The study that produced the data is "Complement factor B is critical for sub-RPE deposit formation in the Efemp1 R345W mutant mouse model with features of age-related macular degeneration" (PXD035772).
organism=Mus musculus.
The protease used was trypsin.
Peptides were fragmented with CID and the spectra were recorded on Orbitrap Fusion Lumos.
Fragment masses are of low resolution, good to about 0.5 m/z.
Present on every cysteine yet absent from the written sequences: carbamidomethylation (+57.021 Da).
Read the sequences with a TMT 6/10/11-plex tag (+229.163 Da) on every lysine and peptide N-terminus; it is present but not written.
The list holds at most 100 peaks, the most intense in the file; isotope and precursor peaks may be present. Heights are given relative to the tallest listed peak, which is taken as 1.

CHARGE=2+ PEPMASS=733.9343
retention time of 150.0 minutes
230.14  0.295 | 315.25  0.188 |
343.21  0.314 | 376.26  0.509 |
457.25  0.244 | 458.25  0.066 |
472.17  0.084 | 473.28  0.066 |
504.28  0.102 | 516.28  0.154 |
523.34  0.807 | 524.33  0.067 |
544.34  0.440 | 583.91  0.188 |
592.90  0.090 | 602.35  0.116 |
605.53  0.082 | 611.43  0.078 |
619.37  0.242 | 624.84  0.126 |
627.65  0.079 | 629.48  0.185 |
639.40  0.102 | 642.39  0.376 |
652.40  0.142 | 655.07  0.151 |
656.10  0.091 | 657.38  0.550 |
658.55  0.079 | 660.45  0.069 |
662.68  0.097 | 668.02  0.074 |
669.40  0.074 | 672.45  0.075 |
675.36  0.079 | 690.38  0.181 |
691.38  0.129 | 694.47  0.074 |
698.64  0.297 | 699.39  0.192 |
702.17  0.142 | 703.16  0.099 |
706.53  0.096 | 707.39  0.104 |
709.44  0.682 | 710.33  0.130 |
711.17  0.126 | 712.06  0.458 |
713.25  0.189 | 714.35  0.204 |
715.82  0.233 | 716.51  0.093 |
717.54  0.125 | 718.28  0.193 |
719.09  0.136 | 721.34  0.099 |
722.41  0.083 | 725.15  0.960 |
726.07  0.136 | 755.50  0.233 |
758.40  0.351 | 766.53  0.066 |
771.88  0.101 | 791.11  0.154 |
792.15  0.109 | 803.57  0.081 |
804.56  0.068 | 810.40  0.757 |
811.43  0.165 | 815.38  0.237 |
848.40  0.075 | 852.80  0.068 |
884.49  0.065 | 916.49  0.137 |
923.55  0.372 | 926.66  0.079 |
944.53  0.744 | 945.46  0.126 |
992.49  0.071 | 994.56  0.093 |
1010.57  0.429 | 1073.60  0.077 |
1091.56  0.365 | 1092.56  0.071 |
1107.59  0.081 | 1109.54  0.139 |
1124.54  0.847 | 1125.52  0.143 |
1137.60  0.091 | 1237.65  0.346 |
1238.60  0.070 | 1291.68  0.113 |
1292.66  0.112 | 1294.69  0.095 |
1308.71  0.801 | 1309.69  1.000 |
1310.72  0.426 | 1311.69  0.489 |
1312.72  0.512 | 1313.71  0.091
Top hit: LNSLTGEFK (very strong)
Chemical formula: C61[13C]8H113N13[15N]2O19
Mass error: -0.4 ppm
From protein: Creatine kinase M-type (Ckm, P07310)
Species: Mus musculus
Measured neutral mass: 1465.854 Da
Specificity: one end was not made by the enzyme
Peak labels: 376.26 [y1] | 523.34 [y2] | 652.40 [y3] | 709.44 [y4] | 810.40 [y5] | 923.55 [y6] | 1010.57 [y7] | 1124.54 [y8] | 343.21 [b1] | 457.25 [b2] | 544.34 [b3] | 657.38 [b4] | 758.40 [b5] | 815.38 [b6] | 944.53 [b7] | 1091.56 [b8] | 992.49 [y7-H2O] | 1107.59 [y8-NH3] | 639.40 [b4-H2O] | 1073.60 [b8-H2O] | 315.25 [a1] | 516.28 [a3] | 916.49 [a7] | 725.15 [prec-H2O(2+)] | 458.25 [b2 13C] | 524.33 [y2 13C] | 658.55 [b4 13C] | 710.33 [y4 13C] | 811.43 [y5 13C] | 945.46 [b7 13C] | 1092.56 [b8 13C] | 1125.52 [y8 13C]